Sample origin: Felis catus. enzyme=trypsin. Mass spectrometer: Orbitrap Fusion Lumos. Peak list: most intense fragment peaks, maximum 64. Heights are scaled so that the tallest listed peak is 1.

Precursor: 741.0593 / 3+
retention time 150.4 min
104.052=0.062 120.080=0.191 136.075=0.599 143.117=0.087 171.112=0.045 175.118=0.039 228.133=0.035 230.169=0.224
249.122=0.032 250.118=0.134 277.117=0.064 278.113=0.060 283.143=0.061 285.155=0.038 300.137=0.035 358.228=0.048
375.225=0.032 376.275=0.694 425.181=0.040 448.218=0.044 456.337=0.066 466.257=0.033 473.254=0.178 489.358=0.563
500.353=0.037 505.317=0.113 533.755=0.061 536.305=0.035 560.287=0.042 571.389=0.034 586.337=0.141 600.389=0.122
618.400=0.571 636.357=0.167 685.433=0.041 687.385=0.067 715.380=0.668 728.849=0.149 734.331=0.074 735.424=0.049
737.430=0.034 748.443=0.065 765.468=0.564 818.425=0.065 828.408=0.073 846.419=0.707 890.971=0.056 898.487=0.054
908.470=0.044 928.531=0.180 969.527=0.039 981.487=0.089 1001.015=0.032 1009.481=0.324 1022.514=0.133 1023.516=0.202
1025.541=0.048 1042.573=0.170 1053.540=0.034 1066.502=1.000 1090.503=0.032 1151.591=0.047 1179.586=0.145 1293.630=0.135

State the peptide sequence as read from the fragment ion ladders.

Precursor: m/z 741.0593; charge: 3+; neutral mass: 2220.156 Da.

y ions: C-terminus first, starting mass water plus a proton (19.018):
y1 376.275: +357.257 = K(+229.16)
y2 489.358: +113.083 = L/I
y3 618.400: +129.042 = E
y4 765.468: +147.068 = F
y5 928.531: +163.063 = Y
y6 1042.573: +114.042 = N
Last y ion to whole peptide (MH+): 1178.59 = an unassigned stretch

Reading from the N-terminal end, the b series starts at a proton (1.007):
b1 358.228: +357.221 = Q with the terminal +229.16
b2 473.254: +115.026 = D
b3 586.337: +113.083 = L/I
b4 715.380: +129.043 = E
b5 846.419: +131.039 = M
b6 1009.481: +163.062 = Y
b7 1066.502: +57.021 = G
b8 1179.586: +113.084 = L/I
b9 1293.630: +114.044 = N

Match = [+229.1629]-QDLEMYGINYFEIK[+229.1629], mass (calc.) = 2220.154 Da. The ladders do not distinguish L from I.

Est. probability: 0.99
Ion assignments: 1066.502 -> b(7), 846.419 -> b(5), 376.275 -> y(1), 715.380 -> b(4), 136.075 -> Y immonium, 618.400 -> y(3), 765.468 -> y(4), 489.358 -> y(2), 1009.481 -> b(6), 230.169 -> tag ion, 120.080 -> F immonium, 928.531 -> y(5), 473.254 -> b(2), 1042.573 -> y(6), 1179.586 -> b(8), 586.337 -> b(3), 1293.630 -> b(9), 250.118 -> int NY-CO, 600.389 -> y(3)-H2O, 981.487 -> a(6), 143.117 -> int GI-CO, 828.408 -> b(5)-H2O, 687.385 -> a(4), 748.443 -> y(4)-NH3, 818.425 -> a(5), 277.117 -> int FE, 104.052 -> M immonium, 278.113 -> int NY, 358.228 -> b(1), 1025.541 -> y(6)-NH3, 1151.591 -> a(8), 171.112 -> int GI, 448.218 -> int YGIN, 425.181 -> int NYF, 285.155 -> int GIN, 228.133 -> int IN, 249.122 -> int FE-CO